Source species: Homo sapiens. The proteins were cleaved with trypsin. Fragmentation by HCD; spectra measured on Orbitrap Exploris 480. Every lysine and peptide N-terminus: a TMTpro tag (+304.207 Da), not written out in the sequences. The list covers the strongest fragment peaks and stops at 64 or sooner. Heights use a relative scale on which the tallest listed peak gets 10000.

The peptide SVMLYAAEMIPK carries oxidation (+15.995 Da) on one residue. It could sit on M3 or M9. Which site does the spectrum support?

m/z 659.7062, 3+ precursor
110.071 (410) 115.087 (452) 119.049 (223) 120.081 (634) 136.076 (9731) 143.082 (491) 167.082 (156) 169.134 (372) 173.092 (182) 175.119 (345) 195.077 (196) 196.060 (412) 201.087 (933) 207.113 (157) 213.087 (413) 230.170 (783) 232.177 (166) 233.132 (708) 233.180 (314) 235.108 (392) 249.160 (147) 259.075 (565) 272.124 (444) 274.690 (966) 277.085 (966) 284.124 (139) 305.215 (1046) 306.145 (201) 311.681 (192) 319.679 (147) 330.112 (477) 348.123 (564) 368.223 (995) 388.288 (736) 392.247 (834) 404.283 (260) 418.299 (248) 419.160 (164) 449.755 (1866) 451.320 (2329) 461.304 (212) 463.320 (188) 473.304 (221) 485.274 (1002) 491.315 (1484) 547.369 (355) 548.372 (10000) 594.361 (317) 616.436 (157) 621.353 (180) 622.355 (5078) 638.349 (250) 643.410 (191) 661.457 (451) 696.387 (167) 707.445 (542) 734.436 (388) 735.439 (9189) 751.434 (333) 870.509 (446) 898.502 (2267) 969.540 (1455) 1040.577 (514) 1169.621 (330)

What is seen for b(3) at 622.355, b(4) at 735.439 and b(5) at 898.502 fits M9 and does not fit M3. Modification site M9, peptide SVMLYAAEM(+15.99)IPK.

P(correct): 99%
Peak assignments: 548.372 y(2), 136.076 Imm-Y, 735.439 b(4), 622.355 b(3), 451.320 y(1), 898.502 b(5), 491.315 b(2), 969.540 b(6), 305.215 cleaved tag, 274.690 y(2)^2, 277.085 internal-EM(+15.99), 201.087 internal-AE, 392.247 b(1), 259.075 internal-EM(+15.99)-H2O, 348.123 internal-AEM(+15.99), 707.445 a(4), 1040.577 b(7), 143.082 internal-AA, 330.112 internal-AEM(+15.99)-H2O, 115.087 internal-AA-CO, 661.457 y(3), 870.509 a(5), 272.124 internal-AAE, 235.108 internal-YA, 1169.621 b(8), 594.361 a(3), 473.304 b(2)-H2O, 306.145 internal-YAA, 463.320 a(2), 173.092 internal-AE-CO, 419.160 internal-AAEM(+15.99), 207.113 internal-YA-CO